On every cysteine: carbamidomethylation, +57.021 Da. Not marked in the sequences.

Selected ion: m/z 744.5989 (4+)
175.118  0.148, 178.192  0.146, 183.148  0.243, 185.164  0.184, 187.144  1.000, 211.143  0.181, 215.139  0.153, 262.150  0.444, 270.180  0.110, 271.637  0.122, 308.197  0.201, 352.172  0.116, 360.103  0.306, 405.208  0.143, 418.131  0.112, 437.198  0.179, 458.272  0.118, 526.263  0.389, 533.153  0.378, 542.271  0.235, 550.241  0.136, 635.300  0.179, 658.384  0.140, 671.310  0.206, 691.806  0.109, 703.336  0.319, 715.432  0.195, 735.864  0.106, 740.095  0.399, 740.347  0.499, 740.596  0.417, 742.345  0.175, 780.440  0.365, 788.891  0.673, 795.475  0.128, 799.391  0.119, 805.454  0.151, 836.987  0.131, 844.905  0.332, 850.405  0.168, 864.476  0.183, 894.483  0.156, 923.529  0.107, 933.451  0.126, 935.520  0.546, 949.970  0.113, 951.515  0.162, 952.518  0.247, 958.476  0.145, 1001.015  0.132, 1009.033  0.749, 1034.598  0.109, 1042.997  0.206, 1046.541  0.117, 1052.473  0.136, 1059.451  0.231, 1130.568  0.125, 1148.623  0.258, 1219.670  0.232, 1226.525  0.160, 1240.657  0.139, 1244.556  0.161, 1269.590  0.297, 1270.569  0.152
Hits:
1. EPGFHFESMLSHPPIPIADMAEHTER | probable, 90%
Modifications: none
Monoisotopic mass: 2974.3742 Da
From protein: Receptor-type tyrosine-protein phosphatase S (PTPRS, Q13332)
Order taken from the database: E1-H12, P13-I15, P16-I17, A18-D19, T24-E25
Assignments:
175.118  y1
405.208  y3
542.271  y4
271.637  y4^2+
671.310  y5
742.345  y6
437.198  y7^2+
1059.451  y9
1269.590  y11
635.300  y11^2+
788.891  y14^2+
526.263  y14^3+
550.241  b5-H2O
844.905  b15-H2O^2+
949.970  b17-H2O^2+
1042.997  b19-H2O^2+
740.095  p-H2O^4+
740.347  p-NH3^4+
308.197  internal PPI
740.596  p-NH3^4+ isotope
Likely co-fragmented peptide: GVIANVALFDGVVSK [z=2] - b3 270.180, y8 864.476, y9 935.520, y11 1148.623, y12 1219.670

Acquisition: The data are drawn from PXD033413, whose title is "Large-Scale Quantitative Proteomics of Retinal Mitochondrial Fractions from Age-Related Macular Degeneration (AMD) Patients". Sample source (organism): Homo sapiens. Conditions of this sample: material: retinal pigment epithelium, organelle-enriched fraction; clinical group: early AMD (Minnesota Grading System stage 2). Proteolysis was carried out with trypsin. For these measurements the instrument was Orbitrap Fusion Lumos.